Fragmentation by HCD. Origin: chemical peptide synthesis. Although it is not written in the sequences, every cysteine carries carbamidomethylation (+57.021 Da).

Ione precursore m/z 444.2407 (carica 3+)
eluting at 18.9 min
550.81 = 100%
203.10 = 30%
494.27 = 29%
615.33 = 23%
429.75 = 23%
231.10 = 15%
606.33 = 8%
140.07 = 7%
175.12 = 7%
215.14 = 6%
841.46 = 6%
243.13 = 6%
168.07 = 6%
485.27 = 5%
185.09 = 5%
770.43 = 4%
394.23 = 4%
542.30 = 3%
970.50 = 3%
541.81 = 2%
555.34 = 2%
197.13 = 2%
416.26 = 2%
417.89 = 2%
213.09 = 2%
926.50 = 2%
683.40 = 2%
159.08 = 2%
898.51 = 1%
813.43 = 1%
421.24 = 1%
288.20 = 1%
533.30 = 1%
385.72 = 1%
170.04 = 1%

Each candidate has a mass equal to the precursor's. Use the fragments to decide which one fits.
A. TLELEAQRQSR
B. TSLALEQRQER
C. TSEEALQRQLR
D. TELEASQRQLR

(D)

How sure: 99%
Interpreted peaks:
mz,ion
175.12,y(1)
288.20,y(2)
416.26,y(3)
394.23,y(6)++
429.75,y(7)++
494.27,y(8)++
550.81,y(9)++
615.33,y(10)++
231.10,b(2)
555.34,y(4)-NH3
683.40,y(5)-NH3
770.43,y(6)-NH3
385.72,y(6)-NH3++
841.46,y(7)-NH3
421.24,y(7)-NH3++
970.50,y(8)-NH3
485.27,y(8)-H2O++
541.81,y(9)-H2O++
542.30,y(9)-NH3++
606.33,y(10)-H2O++
213.09,b(2)-H2O
203.10,a(2)
159.08,internal-AS
215.14,internal-EL-CO
243.13,internal-EL